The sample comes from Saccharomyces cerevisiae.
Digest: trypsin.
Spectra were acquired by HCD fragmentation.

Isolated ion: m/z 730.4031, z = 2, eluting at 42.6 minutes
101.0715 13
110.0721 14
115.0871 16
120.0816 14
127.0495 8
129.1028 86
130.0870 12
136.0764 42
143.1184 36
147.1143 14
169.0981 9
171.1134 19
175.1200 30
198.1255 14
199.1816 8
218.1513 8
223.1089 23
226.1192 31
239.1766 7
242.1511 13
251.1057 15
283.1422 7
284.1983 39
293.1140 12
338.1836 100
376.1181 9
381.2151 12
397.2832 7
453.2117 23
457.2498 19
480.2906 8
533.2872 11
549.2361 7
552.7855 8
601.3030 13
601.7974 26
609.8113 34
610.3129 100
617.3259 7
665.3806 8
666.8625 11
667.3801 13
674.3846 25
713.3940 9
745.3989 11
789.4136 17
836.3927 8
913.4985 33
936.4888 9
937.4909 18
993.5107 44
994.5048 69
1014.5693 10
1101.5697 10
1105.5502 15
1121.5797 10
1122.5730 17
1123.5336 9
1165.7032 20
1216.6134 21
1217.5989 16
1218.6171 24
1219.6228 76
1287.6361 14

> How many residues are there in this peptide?
13 residues in total.

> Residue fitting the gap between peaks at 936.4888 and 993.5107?
The peaks are 57.0219 apart, matching glycine (G) with residue mass 57.0215.

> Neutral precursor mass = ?
Taking the proton mass 1.00728 off the m/z and then multiplying by 2 gives 1458.792 Da.

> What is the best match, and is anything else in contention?
KLPQGFDTIVGER
Confidence: 0.99
Alternative assignments: none found

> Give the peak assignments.
175.1200 = y1; 674.3846 = y6; 789.4136 = y7; 936.4888 = y8; 993.5107 = y9; 1121.5797 = y10; 1218.6171 = y11; 609.8113 = y11^2; 601.3030 = y11-NH3^2; 101.0715 = imm Q; 120.0816 = imm F